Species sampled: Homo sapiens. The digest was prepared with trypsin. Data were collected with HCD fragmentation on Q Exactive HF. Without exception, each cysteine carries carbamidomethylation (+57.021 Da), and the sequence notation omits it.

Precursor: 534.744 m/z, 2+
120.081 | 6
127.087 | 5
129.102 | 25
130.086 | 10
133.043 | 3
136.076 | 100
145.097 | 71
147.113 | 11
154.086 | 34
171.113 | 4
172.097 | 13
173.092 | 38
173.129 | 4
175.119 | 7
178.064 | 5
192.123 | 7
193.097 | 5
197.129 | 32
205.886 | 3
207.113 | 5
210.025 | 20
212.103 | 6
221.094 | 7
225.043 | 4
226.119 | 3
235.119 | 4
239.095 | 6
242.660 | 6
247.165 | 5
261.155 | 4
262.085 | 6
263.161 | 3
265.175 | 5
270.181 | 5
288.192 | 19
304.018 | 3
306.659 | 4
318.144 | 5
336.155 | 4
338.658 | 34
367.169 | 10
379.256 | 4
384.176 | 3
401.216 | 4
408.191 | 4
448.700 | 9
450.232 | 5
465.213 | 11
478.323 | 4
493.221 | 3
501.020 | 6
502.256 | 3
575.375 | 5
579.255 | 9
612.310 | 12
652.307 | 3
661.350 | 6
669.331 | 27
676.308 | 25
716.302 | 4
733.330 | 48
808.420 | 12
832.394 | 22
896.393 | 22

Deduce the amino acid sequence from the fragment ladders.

The neutral mass of the precursor (m/z 534.744, 2+) is 1067.473 Da.

Reading from the C-terminal end, the y series starts at water plus a proton (19.018):
y1 147.113: +128.095 = K
y2 261.155: +114.042 = N
y3 408.191: +147.036 = M(+15.99)
y4 465.213: +57.022 = G
y5 579.255: +114.042 = N
y6 676.308: +97.053 = P
y7 733.330: +57.022 = G
y8 896.393: +163.063 = Y
From the last y ion up to MH+: 172.09 = a gap that could be A + T

b-ion series, N-terminus onward, starting at 1.007 (a proton):
b2 173.092: +172.085 = a gap that could be A + T
b3 336.155: +163.063 = Y

These steps get as far as [172.085]YGPNGM[+15.9949]NK, leaving the gaps open.

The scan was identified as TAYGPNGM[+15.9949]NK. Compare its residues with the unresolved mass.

172.085 = TA (calculated 172.085)
The whole peptide comes to 1067.471 Da, against 1067.473 measured.

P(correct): 99%
Peak annotations: 136.076 imm Y, 145.097 a2, 733.330 y7, 173.092 b2, 338.658 y6 2+, 669.331 y7-CH4SO, 129.102 y1-H2O, 676.308 y6, 832.394 y8-CH4SO, 896.393 y8, 612.310 y6-CH4SO, 147.113 y1, 465.213 y4, 367.169 y7 2+, 130.086 y1-NH3, 448.700 y8 2+, 579.255 y5, 221.094 internal YG, 212.103 internal PN, 262.085 internal M[+15.9949]N, 193.097 internal YG-CO, 318.144 b3-H2O, 261.155 y2, 716.302 y7-NH3, 408.191 y3, 401.216 y4-CH4SO, 336.155 b3, 306.659 y6-CH4SO 2+